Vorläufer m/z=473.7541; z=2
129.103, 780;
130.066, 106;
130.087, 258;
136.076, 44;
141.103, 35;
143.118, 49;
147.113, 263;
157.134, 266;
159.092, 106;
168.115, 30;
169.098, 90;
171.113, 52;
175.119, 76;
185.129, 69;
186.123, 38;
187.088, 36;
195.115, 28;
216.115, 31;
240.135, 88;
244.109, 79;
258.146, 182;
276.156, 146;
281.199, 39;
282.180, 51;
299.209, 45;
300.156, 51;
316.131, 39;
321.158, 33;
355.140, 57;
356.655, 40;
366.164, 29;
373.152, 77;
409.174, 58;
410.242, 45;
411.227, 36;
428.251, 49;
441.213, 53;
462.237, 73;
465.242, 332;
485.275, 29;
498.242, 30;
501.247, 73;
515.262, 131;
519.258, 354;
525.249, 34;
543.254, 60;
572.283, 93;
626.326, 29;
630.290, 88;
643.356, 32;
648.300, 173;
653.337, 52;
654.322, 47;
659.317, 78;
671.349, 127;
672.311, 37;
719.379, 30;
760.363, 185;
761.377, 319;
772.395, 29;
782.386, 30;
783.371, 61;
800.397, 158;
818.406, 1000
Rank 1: KGLEGWEK
Confidence: 99%
Mass error: +1.8 ppm; Share of listed intensity explained: 72%; Protein match: Adenylosuccinate synthetase isozyme 2 (ADSS2, P30520); Protein positions: 118-125
Peak labels: 147.113 is y1, 276.156 is y2, 462.237 is y3, 519.258 is y4, 648.300 is y5, 818.406 is y7, 186.123 is b2, 299.209 is b3, 428.251 is b4, 485.275 is b5, 671.349 is b6, 800.397 is b7, 129.103 is y1-H2O, 130.087 is y1-NH3, 258.146 is y2-H2O, 501.247 is y4-H2O, 630.290 is y5-H2O, 168.115 is b2-H2O, 169.098 is b2-NH3, 281.199 is b3-H2O, 282.180 is b3-NH3, 410.242 is b4-H2O, 411.227 is b4-NH3, 653.337 is b6-H2O, 654.322 is b6-NH3, 782.386 is b7-H2O, 783.371 is b7-NH3, 643.356 is a6, 465.242 is parent-NH3++, 143.118 is int(GL-CO), 171.113 is int(GL), 216.115 is int(GW-CO), 244.109 is int(GW), 300.156 is int(GLE), 316.131 is int(WE), 355.140 is int(EGW-H2O), 373.152 is int(EGW), 159.092 is immonium W

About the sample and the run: Source organism: Homo sapiens. The fragmentation method was HCD.